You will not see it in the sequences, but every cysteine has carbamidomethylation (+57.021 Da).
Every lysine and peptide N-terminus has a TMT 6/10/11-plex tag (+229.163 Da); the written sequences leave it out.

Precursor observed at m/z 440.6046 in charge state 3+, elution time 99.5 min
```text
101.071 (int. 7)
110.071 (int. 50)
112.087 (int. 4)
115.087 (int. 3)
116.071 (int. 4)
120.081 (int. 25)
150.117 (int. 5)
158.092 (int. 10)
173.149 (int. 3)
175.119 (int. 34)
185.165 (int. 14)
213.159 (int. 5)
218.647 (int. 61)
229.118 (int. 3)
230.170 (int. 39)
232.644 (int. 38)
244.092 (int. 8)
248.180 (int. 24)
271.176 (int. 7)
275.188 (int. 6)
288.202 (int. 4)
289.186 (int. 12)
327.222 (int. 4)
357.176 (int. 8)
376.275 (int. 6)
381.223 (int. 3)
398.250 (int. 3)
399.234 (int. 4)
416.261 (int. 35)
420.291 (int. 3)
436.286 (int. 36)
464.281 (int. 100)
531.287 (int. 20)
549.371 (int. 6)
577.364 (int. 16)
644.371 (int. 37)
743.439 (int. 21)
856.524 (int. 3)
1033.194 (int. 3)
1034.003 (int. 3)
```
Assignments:
m/z 175.119: y(1)+ +R
m/z 288.202: y(2)+ +L
m/z 416.261: y(3)+ +Q
m/z 531.287: y(4)+ +D
m/z 644.371: y(5)+ +L
m/z 743.439: y(6)+ +V
m/z 856.524: y(7)+ +L
m/z 327.222: b(1)+ +P
m/z 464.281: b(2)+ +H
m/z 232.644: b(2)++
m/z 577.364: b(3)+ +L
m/z 289.186: b(3)++
m/z 158.092: y(1)-NH3+
m/z 271.176: y(2)-NH3+
m/z 398.250: y(3)-H2O+
m/z 399.234: y(3)-NH3+
m/z 436.286: a(2)+
m/z 549.371: a(3)+
m/z 185.165: internal-LV-CO
m/z 213.159: internal-LV
m/z 229.118: internal-LD
m/z 244.092: internal-DQ
m/z 357.176: internal-LDQ
m/z 101.071: immonium Q
m/z 110.071: immonium H
m/z 112.087: immonium R-NH3
m/z 230.170: intact tag
Possible sequences: {"PHLVLDQLR": "99%"}
Modifications: only the fixed ones; Chemical formula: C57[13C]4H103N16[15N]O15; Calculated monoisotopic mass: 1318.7924 Da; Mass error: -0.3 ppm; Intensity explained: 78%; Backbone bonds with an ion: 8 of 8; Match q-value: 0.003; Precursor neutral mass: 1318.792 Da; Peptide ends: one end was not made by the enzyme; Residues whose order the peaks leave open: none

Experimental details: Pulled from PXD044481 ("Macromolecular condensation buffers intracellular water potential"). The sample analysed here came from Mus musculus. Sample conditions: material: primary lung fibroblasts; tmt channels: control, hypoosmotic, hyperosmotic, low temperature, high temperature (duplicates) mixed in one run. Proteins were subjected to digestion with trypsin. Fragmentation was carried out by HCD, with Q Exactive as the instrument.